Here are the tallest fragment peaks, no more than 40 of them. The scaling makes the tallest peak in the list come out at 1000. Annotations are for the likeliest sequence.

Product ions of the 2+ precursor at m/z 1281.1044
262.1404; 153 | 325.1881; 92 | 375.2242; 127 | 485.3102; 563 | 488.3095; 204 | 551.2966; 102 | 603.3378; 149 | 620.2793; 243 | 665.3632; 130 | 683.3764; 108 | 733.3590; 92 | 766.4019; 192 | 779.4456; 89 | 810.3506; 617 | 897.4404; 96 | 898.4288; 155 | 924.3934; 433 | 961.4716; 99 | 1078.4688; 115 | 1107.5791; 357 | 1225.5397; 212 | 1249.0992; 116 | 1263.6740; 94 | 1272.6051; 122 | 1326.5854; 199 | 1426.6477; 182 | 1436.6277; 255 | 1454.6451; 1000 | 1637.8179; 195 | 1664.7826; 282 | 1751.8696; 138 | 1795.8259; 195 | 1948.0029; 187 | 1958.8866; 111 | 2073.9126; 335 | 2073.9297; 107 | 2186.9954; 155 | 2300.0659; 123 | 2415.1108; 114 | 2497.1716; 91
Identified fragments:
262.1404: y2 +DK
375.2242: y3 +I
488.3095: y4 +L
603.3378: y5 +D
766.4019: y6 +Y
897.4404: y7 +M
1107.5791: y9 +PL
1637.8179: y14
1751.8696: y15 +N
810.3506: b7
924.3934: b8 +N
1078.4688: b10 +PG
1225.5397: b11 +F
1326.5854: b12 +T
1454.6451: b13 +Q
1664.7826: b15 +PL
1795.8259: b16 +M
1958.8866: b17 +Y
2073.9126: b18 +D
2186.9954: b19 +L
2300.0659: b20 +I
2415.1108: b21 +D
1436.6277: b13-H2O
1426.6477: a13
1272.6051: p-NH3^2+
620.2793: internal PLMYD
733.3590: internal PLMYDL
Proposed sequence: RGHNETDNPGFTQPLMYDLIDK
Probability correct: 0.99
Modifications: none
Monoisotopic mass: 2560.2016 Da
Precursor mass error: -2.9 ppm
Share of listed intensity explained: 77%
Protein match: Multifunctional 2-oxoglutarate metabolism enzyme (kgd, A0ABY3YYC2)
Organism: Streptomyces rimosus
Order not shown by the fragments: R1-D7, P9-G10, P14-L15

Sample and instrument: Source species: Streptomyces rimosus subsp. rimosus. Recorded for this sample: material: cells. The digest was prepared with trypsin. Acquisition instrument: Q Exactive HF. Where isotope peaks gave a fragment's charge, it was converted to its singly charged m/z.